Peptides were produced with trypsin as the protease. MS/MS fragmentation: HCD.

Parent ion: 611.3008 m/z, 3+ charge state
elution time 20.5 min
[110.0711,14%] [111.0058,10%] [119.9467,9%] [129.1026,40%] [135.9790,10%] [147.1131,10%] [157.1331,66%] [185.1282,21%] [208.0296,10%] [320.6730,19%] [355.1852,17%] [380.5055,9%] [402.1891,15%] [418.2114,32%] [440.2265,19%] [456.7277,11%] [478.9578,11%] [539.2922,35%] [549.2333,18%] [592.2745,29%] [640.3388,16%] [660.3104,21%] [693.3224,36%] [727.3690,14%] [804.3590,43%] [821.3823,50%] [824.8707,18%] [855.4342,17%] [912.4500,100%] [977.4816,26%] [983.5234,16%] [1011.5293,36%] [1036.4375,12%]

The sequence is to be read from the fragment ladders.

The precursor, m/z 611.3008 with charge state 3+, has neutral mass 1830.881 Da.

y series | from C-terminus | start H2O + H+ (19.018):
y1 147.1131: +128.0953 = K
y(n) 418.2114: +271.0983 = a gap that this step does not resolve
y(n) 592.2745: +174.0631 = perhaps S + S
y(n) 693.3224: +101.0479 = T
y(n) 821.3823: +128.0599 = Q
y(n) 977.4816: +156.0993 = perhaps R, or G + V (order unknown)
MH+ - last y ion: 854.41 = a gap that this step does not resolve

b fragments, read from the N-terminus, starting with one proton (1.007):
b(n) 440.2265: +439.2192 = a gap that this step does not resolve
b(n) 539.2922: +99.0657 = V
b(n) 640.3388: +101.0466 = T
b(n) 727.3690: +87.0302 = S
b(n) 855.4342: +128.0652 = Q
b(n) 912.4500: +57.0158 = G
b(n) 1011.5293: +99.0793 = V

Sequence with mass gaps: [gap 439.2192]VTSQGVQT[gap 174.0631][gap 271.0983]K.

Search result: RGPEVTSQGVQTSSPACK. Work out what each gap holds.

Gap 439.2192 -> RGPE (439.218)
Gap 174.0631 -> SS (174.064)
Gap 271.0983 -> PAC (271.099)
The whole peptide comes to 1830.889 Da, against 1830.881 measured.

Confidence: very strong, 99%
Interpreted peaks: {"147.1131": "y1", "418.2114": "y4", "592.2745": "y6", "693.3224": "y7", "821.3823": "y8", "977.4816": "y10", "440.2265": "b4", "539.2922": "b5", "640.3388": "b6", "320.6730": "b6^2", "727.3690": "b7", "855.4342": "b8", "912.4500": "b9", "456.7277": "b9^2", "1011.5293": "b10", "129.1026": "y1-H2O", "804.3590": "y8-NH3", "402.1891": "y8-H2O^2", "355.1852": "b7-H2O^2", "983.5234": "a10"}